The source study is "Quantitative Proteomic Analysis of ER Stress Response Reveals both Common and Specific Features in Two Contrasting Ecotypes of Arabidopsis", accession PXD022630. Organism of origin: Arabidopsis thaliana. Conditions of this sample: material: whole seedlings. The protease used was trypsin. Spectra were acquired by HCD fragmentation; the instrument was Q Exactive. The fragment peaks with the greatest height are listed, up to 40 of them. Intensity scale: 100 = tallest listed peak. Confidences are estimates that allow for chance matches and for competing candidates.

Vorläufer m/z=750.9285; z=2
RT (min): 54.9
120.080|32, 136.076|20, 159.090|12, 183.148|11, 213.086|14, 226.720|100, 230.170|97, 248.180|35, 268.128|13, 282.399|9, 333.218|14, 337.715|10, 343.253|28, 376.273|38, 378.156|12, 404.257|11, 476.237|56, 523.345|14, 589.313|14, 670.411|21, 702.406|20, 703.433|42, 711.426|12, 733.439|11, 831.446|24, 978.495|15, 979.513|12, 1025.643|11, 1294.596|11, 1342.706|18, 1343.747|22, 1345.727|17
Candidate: (tmt)-MDLLEFFK(tmt), probability 99%
Modifications: a TMT 6/10/11-plex tag on the N-terminus and a TMT 6/10/11-plex tag on K8; Calculated mass: 1499.8464 Da; Mass error: -2.6 ppm; Matched intensity: 47%; Stretches of unproven order: M1-D2
Peak labels:
- 120.080: imm F
- 230.170: intact tag
- 333.218: a1
- 376.273: y1
- 476.237: b2
- 523.345: y2
- 589.313: b3
- 670.411: y3
- 702.406: b4
- 831.446: b5
- 978.495: b6
- 979.513: b6 iso1
- 1025.643: y6